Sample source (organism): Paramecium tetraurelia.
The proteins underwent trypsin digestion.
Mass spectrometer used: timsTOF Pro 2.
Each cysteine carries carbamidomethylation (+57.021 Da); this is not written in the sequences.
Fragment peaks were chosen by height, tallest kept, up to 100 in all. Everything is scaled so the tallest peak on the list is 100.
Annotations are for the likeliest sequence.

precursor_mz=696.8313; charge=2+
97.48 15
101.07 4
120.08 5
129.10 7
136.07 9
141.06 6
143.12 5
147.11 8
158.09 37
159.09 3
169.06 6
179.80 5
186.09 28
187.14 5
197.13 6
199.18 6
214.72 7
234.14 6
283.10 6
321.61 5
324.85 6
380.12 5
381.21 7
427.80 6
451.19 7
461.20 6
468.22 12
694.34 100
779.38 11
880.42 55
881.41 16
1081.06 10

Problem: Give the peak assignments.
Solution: 147.11 = y1 +K, 234.14 = y2 +S, 381.21 = y3 +F, 694.34 = y6 +PTD, 186.09 = b2 +NA, 129.10 = y1-18, 169.06 = b2-17, 283.10 = b3-17, 158.09 = a2, 461.20 = int PTDF, 120.08 = immonium F, 159.09 = immonium W

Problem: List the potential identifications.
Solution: NANGGVWPTDFSK
Confidence: very strong
Close rivals: none